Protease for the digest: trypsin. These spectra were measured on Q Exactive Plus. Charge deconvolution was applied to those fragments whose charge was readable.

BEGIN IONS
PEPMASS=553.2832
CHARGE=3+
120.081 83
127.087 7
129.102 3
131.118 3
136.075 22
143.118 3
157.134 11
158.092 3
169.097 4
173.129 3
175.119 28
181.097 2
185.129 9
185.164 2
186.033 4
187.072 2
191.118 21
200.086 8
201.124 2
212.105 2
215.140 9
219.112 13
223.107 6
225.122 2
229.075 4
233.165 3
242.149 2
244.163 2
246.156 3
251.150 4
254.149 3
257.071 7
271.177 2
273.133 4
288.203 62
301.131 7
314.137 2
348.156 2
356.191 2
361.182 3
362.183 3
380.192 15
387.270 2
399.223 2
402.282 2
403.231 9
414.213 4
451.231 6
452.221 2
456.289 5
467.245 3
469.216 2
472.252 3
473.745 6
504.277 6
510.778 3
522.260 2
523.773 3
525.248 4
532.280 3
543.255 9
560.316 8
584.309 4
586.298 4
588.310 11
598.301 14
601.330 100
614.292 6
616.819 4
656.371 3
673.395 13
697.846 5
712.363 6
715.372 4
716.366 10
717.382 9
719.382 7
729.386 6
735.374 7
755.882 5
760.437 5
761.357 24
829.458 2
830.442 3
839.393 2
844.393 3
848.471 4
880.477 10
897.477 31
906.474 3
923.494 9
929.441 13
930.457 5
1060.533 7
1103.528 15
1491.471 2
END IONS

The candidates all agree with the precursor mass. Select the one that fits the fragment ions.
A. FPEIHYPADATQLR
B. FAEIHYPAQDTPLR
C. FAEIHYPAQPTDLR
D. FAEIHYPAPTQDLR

C, FAEIHYPAQPTDLR. Totals of matched b and y ions: 4 for A, 12 for B, 14 for C and 12 for D.

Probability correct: 0.99
Ion assignments: [(175.119, "y1"), (288.203, "y2"), (403.231, "y3"), (504.277, "y4"), (601.330, "y5"), (729.386, "y6"), (897.477, "y8"), (1060.533, "y9"), (755.882, "y13++"), (219.112, "b2"), (348.156, "b3"), (598.301, "b5"), (761.357, "b6"), (929.441, "b8"), (158.092, "y1-NH3"), (271.177, "y2-NH3"), (584.309, "y5-NH3"), (712.363, "y6-NH3"), (356.191, "y6-H2O++"), (522.260, "y9-NH3++"), (191.118, "a2"), (169.097, "PA internal"), (251.150, "IH internal"), (273.133, "HY-CO internal"), (301.131, "HY internal"), (362.183, "EIH-H2O internal"), (380.192, "EIH internal"), (414.213, "IHY internal"), (451.231, "AEIH internal"), (469.216, "HYPA internal"), (543.255, "EIHY internal"), (120.081, "F immonium"), (136.075, "Y immonium")]